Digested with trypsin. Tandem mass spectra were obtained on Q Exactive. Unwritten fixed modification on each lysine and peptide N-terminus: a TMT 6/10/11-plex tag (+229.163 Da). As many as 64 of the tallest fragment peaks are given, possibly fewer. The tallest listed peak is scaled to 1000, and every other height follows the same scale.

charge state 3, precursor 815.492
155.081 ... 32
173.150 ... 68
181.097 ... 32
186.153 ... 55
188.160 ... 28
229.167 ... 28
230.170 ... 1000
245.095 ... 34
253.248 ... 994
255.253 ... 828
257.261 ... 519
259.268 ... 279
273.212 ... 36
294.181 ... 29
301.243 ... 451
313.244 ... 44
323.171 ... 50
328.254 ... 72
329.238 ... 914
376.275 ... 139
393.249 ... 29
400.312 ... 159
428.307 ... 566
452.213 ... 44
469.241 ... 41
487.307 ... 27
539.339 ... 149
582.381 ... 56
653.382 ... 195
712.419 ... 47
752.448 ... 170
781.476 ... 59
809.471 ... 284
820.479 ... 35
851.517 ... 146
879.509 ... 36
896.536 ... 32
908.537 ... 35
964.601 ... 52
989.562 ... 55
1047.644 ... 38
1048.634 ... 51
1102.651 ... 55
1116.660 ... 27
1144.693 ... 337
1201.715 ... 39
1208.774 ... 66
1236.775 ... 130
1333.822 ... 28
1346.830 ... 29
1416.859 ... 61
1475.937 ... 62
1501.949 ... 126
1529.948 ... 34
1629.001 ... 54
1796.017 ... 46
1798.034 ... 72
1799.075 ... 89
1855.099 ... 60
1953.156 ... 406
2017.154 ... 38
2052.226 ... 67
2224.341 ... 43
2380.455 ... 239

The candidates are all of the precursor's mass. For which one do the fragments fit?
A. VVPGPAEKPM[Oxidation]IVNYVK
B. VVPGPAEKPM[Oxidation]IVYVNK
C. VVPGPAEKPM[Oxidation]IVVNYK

C fits best.

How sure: 99%
Interpreted peaks:
mz,ion
230.17,cleaved tag
301.24,a1+
323.17,internal PGPA
329.24,b1+
376.28,y1+
400.31,a2+
428.31,b2+
452.21,internal PGPAE
539.34,y2+
582.38,b4+
653.38,y3+
752.45,y4+
809.47,internal PGPAEK
851.52,y5+
879.51,b7+
896.54,b13++
964.60,y6+
1047.64,y7-CH4SO+
1144.69,y8-CH4SO+
1208.77,a8+
1236.78,b8+
1333.82,b9+
1416.86,b10-CH4SO+
1501.95,y9-CH4SO+
1529.95,b11-CH4SO+
1799.08,y12-CH4SO+
1953.16,y14-CH4SO+
2017.15,y14+
2052.23,y15-CH4SO+